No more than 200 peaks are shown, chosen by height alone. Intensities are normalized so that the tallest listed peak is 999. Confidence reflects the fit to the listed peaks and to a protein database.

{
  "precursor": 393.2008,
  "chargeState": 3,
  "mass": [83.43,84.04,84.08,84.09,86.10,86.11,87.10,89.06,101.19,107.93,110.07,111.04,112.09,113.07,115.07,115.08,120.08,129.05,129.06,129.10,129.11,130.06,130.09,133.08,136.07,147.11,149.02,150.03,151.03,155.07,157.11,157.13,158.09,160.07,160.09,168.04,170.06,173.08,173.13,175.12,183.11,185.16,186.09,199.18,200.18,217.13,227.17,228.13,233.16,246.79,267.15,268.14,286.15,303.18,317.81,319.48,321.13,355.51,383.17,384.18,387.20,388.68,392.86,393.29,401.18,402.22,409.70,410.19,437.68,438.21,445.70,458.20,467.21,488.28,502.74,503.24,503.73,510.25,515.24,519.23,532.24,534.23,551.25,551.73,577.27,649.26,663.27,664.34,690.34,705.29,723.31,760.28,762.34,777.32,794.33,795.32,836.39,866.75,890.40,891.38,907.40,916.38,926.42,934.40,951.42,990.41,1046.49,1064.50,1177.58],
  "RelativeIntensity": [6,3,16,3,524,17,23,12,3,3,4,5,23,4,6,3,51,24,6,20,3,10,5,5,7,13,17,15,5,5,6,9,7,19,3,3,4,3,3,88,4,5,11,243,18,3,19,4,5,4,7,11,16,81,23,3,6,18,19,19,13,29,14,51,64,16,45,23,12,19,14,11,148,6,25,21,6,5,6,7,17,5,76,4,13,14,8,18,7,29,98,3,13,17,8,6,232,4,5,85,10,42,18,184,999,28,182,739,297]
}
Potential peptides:
1. LIDLPGLDQR, carrying a calcium ion in place of two protons (+37.947 Da) at an undetermined site (prob. 0.90)
Measured neutral mass: 1176.581 Da
Identified fragments:
m/z 84.04: imm Q-NH3
m/z 86.10: imm L/I
m/z 87.10: imm L/I 13C
m/z 112.09: imm R-NH3
m/z 157.11: y1-H2O
m/z 158.09: y1-NH3
m/z 175.12: y1
m/z 199.18: a2
m/z 200.18: a2 13C
m/z 227.17: b2
m/z 286.15: y2-NH3
m/z 303.18: y2
m/z 317.81: y8³⁺
m/z 355.51: y9³⁺
m/z 387.20: precursor-H2O³⁺
m/z 409.70: y7-H2O²⁺
m/z 410.19: y7-NH3²⁺
m/z 467.21: y8-H2O²⁺
m/z 705.29: y6-H2O
m/z 723.31: y6
m/z 836.39: y7
m/z 934.40: y8-NH3
m/z 951.42: y8
m/z 1046.49: y9-H2O
m/z 1064.50: y9
m/z 1177.58: precursor

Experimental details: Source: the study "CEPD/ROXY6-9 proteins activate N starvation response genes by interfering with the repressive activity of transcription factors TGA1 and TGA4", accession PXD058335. Species sampled: Arabidopsis thaliana. The sample: strain: Col-0; material: root; treatment: biotin 150 µM, 1 h; extract: streptavidin pull-down of biotinylated proteins. Proteolysis: trypsin. Spectra were acquired on Q Exactive HF. The peak lists were processed by MaxQuant, which moves fragments of known charge to their 1+ m/z.